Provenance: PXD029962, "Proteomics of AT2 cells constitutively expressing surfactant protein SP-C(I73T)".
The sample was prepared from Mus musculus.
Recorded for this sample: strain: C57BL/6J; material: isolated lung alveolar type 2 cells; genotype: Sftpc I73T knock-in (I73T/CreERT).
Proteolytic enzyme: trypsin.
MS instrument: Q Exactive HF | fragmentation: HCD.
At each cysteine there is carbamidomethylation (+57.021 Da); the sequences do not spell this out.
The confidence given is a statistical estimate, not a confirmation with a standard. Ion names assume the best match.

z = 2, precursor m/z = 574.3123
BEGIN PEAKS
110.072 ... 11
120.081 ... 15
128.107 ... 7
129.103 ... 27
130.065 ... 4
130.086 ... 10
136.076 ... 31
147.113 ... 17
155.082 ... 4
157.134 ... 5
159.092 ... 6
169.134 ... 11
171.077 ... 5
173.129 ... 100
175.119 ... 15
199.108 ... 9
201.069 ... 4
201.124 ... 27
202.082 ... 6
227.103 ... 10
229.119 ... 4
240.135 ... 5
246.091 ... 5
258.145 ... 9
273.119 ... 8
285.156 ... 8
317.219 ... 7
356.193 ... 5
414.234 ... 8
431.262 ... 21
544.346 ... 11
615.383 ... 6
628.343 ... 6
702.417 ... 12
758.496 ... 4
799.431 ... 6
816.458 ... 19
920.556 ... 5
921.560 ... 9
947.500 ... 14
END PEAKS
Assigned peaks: 147.11 = y1 | 317.22 = y3 | 431.26 = y4 | 544.35 = y5 | 615.38 = y6 | 702.42 = y7 | 816.46 = y8 | 947.50 = y9 | 201.12 = b2 | 129.10 = y1-H2O | 130.09 = y1-NH3 | 414.23 = y4-NH3 | 799.43 = y8-NH3 | 173.13 = a2 | 202.08 = int. NS | 246.09 = int. MN | 273.12 = int. NSA | 285.16 = int. ING | 356.19 = int. AING
Best hit: SLMNSAINGIK
Conf.: very high
Formula: C48H86N14O16S | Bond coverage: 8 of 10 | Protein match: Unconventional myosin-Va (Myo5c, E9Q1F5) | Protein positions: 1418-1428 | Species: Mus musculus | Neutral mass: 1146.610 Da | Order taken from the database: S1-L2, G9-I10